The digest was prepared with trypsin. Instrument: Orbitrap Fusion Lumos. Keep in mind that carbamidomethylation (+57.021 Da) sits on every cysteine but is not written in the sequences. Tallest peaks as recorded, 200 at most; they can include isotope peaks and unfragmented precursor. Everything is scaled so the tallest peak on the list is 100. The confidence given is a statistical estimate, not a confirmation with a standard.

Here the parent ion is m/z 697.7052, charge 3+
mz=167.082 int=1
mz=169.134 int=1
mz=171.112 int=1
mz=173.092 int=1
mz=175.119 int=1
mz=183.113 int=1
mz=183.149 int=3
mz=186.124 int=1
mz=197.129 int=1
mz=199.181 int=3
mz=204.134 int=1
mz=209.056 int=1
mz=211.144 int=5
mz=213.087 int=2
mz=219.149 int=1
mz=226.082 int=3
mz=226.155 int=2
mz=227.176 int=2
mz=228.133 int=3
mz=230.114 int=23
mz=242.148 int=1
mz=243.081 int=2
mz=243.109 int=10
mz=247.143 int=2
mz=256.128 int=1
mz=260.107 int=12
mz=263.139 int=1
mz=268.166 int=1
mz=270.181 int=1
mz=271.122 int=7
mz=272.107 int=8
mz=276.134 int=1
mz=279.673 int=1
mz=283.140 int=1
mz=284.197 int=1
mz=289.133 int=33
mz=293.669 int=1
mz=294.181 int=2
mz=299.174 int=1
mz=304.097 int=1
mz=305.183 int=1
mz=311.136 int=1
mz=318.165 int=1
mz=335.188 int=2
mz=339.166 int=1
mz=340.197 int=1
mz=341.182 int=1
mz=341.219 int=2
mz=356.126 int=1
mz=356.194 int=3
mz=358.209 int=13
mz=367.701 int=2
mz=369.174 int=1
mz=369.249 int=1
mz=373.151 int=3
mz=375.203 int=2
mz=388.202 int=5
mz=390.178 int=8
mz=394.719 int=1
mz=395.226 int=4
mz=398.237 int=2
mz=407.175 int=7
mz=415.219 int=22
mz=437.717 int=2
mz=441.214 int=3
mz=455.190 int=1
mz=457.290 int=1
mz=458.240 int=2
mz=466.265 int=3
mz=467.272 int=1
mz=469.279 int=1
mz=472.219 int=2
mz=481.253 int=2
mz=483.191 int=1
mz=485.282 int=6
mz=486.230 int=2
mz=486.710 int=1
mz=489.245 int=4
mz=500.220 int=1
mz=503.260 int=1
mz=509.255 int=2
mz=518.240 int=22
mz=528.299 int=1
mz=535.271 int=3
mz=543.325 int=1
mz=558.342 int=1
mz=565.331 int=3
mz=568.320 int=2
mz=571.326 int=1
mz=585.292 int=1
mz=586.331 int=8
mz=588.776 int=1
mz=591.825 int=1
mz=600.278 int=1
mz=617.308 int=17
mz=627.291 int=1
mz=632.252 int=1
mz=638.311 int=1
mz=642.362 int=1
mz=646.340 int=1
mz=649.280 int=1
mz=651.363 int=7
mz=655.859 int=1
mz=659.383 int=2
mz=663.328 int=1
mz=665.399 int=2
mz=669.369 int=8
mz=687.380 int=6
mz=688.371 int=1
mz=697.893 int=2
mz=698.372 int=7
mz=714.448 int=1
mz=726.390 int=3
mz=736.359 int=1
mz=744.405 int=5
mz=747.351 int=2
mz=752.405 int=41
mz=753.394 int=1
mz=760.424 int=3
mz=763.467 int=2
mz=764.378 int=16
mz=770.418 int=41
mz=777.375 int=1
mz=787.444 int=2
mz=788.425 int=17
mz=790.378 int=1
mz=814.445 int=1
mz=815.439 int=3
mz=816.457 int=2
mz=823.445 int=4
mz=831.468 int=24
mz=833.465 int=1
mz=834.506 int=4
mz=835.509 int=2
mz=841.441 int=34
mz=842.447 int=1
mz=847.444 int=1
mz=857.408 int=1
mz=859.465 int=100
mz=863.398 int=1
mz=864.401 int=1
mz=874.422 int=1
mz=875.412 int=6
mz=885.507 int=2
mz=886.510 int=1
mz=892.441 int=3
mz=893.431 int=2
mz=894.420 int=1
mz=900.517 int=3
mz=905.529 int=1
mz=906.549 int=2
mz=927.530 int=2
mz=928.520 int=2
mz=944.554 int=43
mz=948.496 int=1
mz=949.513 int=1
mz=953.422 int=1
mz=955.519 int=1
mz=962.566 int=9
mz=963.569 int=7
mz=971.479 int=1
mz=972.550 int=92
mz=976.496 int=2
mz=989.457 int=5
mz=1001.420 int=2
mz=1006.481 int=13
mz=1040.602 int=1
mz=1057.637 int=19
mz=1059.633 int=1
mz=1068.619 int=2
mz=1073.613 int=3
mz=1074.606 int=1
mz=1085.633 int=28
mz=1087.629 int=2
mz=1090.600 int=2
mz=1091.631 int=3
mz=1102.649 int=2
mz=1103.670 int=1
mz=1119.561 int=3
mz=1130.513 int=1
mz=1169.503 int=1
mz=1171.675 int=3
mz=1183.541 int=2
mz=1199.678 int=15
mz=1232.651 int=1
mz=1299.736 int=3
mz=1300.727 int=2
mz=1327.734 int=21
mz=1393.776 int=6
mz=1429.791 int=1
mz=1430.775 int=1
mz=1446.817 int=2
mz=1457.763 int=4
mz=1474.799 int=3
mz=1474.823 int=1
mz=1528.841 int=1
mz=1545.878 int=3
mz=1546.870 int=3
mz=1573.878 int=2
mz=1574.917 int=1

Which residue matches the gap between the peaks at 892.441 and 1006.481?
The spacing of 114.040 matches asparagine (N), whose residue mass is 114.043.

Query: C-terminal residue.
That is asparagine (N).

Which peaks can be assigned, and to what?
230.114: y2 +PN
358.209: y3 +K
518.240: y4 +C
617.308: y5 +V
764.378: y6 +F
892.441: y7 +Q
1006.481: y8 +N
1119.561: y9 +L
1232.651: y10 +L
753.394: y13++ +TTA
485.282: b5
586.331: b6 +T
293.669: b6++
687.380: b7 +T
788.425: b8 +T
394.719: b8++
859.465: b9 +A
972.550: b10 +L
1085.633: b11 +L
543.325: b11++
1199.678: b12 +N
1327.734: b13 +Q
1474.799: b14 +F
1573.878: b15 +V
787.444: b15++
213.087: y2-NH3
340.197: y3-H2O
341.182: y3-NH3
600.278: y5-NH3
747.351: y6-NH3
875.412: y7-NH3
989.457: y8-NH3
568.320: b6-H2O
669.369: b7-H2O
335.188: b7-H2O++
770.418: b8-H2O
955.519: b10-NH3
591.825: b12-NH3++
655.859: b13-NH3++
1457.763: b14-NH3
457.290: a5
659.383: a7
831.468: a9
944.554: a10
1057.637: a11
1171.675: a12
1299.736: a13
1446.817: a14
1545.878: a15
171.112: GI internal
173.092: AT internal
199.181: LL-CO internal
219.149: FV-CO internal
226.155: KP internal
227.176: LL internal
228.133: LN internal
243.109: NQ internal
247.143: FV internal
260.107: VC internal
276.134: QF internal
289.133: CK internal
341.219: LLN internal
356.194: LNQ internal
375.203: QFV internal
388.202: VCK internal
390.178: NQF internal
407.175: FVC internal
469.279: LLNQ internal
489.245: NQFV internal
503.260: LNQF internal
535.271: FVCK internal
1546.870: a15 isotope

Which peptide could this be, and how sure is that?
1. RGISATTTALLNQFVCKPN - near certain, 99%

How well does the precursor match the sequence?
Using the theoretical m/z of 697.7054, one obtains an error of -0.2 ppm.

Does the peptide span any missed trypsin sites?
Missed cleavages: 1; C-terminal to R1.

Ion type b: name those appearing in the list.
b5, b6, b7, b8, b9, b10, b11, b12, b13, b14 and b15.

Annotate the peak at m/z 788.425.
m/z 788.425 is identified as b8, representing the first 8 residues (RGISATTT), charge 1+.